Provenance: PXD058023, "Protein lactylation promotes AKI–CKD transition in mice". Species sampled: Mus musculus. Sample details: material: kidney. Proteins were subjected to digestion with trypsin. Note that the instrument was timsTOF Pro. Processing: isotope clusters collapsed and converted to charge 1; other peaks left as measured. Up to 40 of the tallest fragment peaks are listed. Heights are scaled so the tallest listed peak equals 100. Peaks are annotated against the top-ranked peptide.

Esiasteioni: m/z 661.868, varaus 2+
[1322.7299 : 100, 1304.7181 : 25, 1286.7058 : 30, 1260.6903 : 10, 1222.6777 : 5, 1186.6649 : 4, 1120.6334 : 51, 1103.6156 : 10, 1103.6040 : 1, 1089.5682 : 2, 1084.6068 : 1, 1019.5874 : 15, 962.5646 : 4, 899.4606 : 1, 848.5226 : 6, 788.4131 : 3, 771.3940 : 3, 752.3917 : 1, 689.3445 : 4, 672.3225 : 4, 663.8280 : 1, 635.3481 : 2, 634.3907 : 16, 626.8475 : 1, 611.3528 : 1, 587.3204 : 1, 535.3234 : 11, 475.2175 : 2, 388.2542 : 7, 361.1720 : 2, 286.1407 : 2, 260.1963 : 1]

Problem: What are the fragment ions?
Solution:
y2 260.1963
b3-H2O 286.1407
b4 361.1720
y4 388.2542
b5 475.2175
y5 535.3234
y6 634.3907
b6-NH3 672.3225
b6 689.3445
b7-NH3 771.3940
b7 788.4131
y7 848.5226
y8 962.5646
y9 1019.5874
y10-NH3 1103.6040
y10 1120.6334
precursor 1322.7299

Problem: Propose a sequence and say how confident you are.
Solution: TTTGNK[hydroxyisobutyryl]VFGALK (highly likely, 90%)

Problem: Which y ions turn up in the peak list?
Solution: y2, y4, y5, y6, y7, y8, y9 and y10.